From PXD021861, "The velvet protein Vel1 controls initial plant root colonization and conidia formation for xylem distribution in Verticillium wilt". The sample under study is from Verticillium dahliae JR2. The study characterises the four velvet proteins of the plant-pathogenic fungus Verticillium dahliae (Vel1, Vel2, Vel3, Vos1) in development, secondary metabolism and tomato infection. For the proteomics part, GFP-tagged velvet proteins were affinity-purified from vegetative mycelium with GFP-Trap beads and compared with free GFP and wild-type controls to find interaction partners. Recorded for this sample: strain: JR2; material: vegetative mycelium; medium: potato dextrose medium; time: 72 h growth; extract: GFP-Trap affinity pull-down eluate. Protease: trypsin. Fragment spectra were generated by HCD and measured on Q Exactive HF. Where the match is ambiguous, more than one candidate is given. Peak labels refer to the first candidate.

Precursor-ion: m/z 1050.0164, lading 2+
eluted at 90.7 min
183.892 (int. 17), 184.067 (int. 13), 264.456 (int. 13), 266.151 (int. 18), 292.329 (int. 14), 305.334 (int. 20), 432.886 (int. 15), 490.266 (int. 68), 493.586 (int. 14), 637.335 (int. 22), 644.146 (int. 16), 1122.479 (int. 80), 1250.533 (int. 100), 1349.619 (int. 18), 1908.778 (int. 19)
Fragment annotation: 1122.479 is y9, 1250.533 is y11, 1349.619 is y12, 490.266 is b5, 637.335 is b6, 266.151 is int. PPA
Best match: (pyro)-QLPPAFLVGAPFEDDSAWR
Confidence: 90%
Calculated mass: 2098.0160 Da
Share of listed intensity explained: 68%
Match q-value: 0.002
Order not fixed by the main ion series: Q1-A5, G9-A10, P11-R19